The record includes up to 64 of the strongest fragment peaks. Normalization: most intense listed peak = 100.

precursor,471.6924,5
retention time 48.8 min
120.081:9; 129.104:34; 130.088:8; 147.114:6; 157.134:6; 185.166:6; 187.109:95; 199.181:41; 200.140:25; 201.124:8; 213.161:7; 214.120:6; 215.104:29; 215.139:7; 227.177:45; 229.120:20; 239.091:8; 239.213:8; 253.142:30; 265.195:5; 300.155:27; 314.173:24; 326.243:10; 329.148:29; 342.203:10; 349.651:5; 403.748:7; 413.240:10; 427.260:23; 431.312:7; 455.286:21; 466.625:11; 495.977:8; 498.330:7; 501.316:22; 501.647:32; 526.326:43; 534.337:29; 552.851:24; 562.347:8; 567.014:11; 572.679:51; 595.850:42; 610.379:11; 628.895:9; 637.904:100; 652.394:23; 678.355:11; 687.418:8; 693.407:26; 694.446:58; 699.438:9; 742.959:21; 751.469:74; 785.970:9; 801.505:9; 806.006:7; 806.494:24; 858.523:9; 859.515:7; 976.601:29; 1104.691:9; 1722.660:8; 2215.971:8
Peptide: LLVEALDVNIGIKGLIFDRKK, probability 0.99
PTMs: none; Molecular formula: C109H188N28O29; Monoisotopic mass: 2353.4097 Da; Error: +6.7 ppm; Intensity explained: 78%; Cleavages seen: 15 of 20; Protein match: Gamma-butyrobetaine dioxygenase (BBOX1, O75936); Location: 53-73; Neutral mass: 2353.426 Da
Matched peaks: y1+ 147.114; y3+ 431.312; y5+ 693.407; y6+ 806.494; y6++ 403.748; y8+ 976.601; y9+ 1104.691; y9++ 552.851; y11++ 637.904; y12++ 694.446; y13++ 751.469; y13+++ 501.316; y14+++ 534.337; y15++ 858.523; y15+++ 572.679; y16+++ 610.379; b2+ 227.177; b3+ 326.243; b4+ 455.286; b5+ 526.326; y1-H2O+ 129.104; y1-NH3+ 130.088; y11-H2O++ 628.895; y13-NH3++ 742.959; a2+ 199.181; a5+ 498.330; int LV-CO 185.166; int DV-CO 187.109; int VE-CO 201.124; int LV 213.161; int VN 214.120; int DV 215.104; int VE 229.120; int VEA 300.155; int EAL 314.173; int DVN 329.148; int LVE 342.203; int LVEA 413.240; F immonium 120.081; y13+++ isotope 501.647

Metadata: The analysed material came from Homo sapiens. The protein sample was treated with trypsin for digestion. The fragmentation method was HCD.